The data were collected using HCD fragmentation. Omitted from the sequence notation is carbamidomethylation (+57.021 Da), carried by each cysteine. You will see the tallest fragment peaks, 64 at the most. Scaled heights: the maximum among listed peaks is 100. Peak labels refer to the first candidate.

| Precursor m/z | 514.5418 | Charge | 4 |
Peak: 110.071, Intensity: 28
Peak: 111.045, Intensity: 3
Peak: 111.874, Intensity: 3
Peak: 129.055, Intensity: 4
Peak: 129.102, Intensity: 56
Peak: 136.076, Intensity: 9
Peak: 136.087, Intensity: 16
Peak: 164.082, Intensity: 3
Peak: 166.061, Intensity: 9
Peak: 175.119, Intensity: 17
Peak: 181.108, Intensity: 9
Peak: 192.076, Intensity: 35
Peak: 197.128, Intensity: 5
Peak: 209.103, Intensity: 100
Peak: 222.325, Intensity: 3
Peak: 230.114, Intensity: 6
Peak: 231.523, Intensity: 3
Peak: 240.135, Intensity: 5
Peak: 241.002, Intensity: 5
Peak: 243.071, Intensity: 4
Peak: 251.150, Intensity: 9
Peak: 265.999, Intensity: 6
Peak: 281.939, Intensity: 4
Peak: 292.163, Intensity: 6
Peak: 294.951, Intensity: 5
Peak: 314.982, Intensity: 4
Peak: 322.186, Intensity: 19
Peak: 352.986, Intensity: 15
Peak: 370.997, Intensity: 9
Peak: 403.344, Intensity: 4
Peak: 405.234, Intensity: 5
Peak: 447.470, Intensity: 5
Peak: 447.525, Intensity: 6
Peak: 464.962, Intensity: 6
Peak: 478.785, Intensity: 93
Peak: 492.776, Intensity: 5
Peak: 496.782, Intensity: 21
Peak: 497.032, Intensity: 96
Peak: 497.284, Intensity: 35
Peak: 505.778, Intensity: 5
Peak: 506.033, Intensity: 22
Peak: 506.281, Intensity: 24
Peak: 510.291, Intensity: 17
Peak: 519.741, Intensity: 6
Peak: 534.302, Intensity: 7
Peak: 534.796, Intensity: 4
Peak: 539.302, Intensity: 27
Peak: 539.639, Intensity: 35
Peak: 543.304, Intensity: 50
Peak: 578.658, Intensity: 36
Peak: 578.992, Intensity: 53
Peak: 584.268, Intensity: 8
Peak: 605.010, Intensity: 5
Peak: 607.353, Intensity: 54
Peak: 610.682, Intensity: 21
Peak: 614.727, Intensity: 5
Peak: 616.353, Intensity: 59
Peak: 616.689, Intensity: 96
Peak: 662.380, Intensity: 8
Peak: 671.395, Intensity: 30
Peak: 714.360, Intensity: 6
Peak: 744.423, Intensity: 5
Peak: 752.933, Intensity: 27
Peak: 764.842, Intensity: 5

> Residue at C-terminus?
Residue: arginine (R).

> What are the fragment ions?
175.12  y1 +R
478.79  y8²⁺
543.30  y9²⁺ +E
607.35  y10²⁺ +K
405.23  y10³⁺
671.40  y11²⁺ +K
752.93  y12²⁺ +Y
578.66  y14³⁺ +TQ
616.35  y15³⁺ +L
496.78  y16⁴⁺ +H
209.10  b2 +AH
322.19  b3 +L
714.36  b6 +TQY
534.30  y9-H2O²⁺
534.80  y9-NH3²⁺
744.42  y12-NH3²⁺
181.11  a2
197.13  int PV
230.11  int TQ
251.15  int HL
292.16  int YK
110.07  imm. H
136.08  imm. Y
578.99  y14³⁺ 13C
616.69  y15³⁺ 13C

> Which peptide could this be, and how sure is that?
AHLTQYKKEPVTTRQVR (0.99)